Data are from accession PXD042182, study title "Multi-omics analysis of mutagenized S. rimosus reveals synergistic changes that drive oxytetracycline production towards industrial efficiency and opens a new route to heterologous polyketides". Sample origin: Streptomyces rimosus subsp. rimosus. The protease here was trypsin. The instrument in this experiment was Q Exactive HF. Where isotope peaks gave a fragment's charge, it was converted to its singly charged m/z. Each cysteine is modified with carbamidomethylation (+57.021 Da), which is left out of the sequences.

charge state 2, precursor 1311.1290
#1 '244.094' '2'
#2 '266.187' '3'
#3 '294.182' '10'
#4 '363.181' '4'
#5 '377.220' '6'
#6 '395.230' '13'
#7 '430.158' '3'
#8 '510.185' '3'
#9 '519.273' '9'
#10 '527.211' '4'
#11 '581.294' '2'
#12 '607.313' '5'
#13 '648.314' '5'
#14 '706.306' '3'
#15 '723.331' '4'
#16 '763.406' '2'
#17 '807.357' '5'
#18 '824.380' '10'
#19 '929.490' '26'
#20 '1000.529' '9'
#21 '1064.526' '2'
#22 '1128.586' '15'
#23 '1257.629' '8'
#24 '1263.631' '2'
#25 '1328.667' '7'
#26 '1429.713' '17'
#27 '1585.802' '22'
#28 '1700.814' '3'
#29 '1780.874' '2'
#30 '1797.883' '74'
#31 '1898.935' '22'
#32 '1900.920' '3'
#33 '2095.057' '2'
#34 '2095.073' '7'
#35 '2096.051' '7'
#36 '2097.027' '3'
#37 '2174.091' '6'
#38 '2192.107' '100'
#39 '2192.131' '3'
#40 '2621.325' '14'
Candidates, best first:
1) ADENPPVTPDGVTAEGAAPAIEGVGMR (high)
Calculated monoisotopic mass: 2620.2439 Da; Mass error: -0.2 ppm; Matched intensity: 86%; Bond coverage: 14 of 26; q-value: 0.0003; Protein's organism: Streptomyces rimosus; Measured neutral mass: 2620.243 Da
Explained peaks: 363.181 [y3], 519.273 [y5], 648.314 [y6], 929.490 [y9], 1000.529 [y10], 1128.586 [y12], 1257.629 [y13], 1328.667 [y14], 1429.713 [y15], 1585.802 [y17], 1797.883 [y19], 1898.935 [y20], 2095.057 [y22], 2192.107 [y23], 430.158 [b4], 527.211 [b5], 723.331 [b7], 824.380 [b8], 2174.091 [y23-H2O], 510.185 [b5-NH3], 706.306 [b7-NH3], 807.357 [b8-NH3], 244.094 [int(EN)], 294.182 [int(PPV)], 395.230 [int(PPVT)], 607.313 [int(PPVTPD)]